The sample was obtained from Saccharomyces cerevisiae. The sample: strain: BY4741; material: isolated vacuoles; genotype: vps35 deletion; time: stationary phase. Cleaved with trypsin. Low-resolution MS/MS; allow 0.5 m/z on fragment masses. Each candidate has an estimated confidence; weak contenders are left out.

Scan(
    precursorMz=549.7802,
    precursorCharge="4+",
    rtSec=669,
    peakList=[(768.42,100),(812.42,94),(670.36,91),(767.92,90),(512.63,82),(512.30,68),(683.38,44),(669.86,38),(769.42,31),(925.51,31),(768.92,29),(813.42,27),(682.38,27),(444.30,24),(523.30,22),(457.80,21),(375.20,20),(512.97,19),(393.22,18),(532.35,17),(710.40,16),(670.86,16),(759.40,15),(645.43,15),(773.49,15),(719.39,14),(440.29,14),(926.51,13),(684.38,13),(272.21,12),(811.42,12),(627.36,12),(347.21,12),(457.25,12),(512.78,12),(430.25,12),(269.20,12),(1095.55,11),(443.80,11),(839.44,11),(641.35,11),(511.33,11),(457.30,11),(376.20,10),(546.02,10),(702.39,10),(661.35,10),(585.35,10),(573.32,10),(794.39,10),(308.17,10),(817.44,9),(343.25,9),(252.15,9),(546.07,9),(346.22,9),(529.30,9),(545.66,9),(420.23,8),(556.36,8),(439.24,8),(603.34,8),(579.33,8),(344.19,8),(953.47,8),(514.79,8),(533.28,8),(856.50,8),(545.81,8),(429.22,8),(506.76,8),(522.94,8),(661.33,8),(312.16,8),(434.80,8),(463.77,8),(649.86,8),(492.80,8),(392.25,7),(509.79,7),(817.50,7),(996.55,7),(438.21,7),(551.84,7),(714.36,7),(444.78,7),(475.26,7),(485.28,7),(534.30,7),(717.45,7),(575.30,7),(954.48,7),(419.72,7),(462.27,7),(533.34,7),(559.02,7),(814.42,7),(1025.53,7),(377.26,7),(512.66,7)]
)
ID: VAQYTVPVGK[Carboxymethyl]AANEHETAPR, 0.75
Measured neutral mass: 2195.092 Da
Fragment assignments: 272.21 y2, 343.25 y3, 444.30 y4, 462.27 b4, 512.30 y14+++, 573.32 y5, 641.35 y11++, 669.86 y12++, 710.40 y6, 719.39 y13++, 759.40 b7, 767.92 y14++, 812.42 b15++, 817.44 y15++, 839.44 y7, 953.47 y8, 1095.55 y10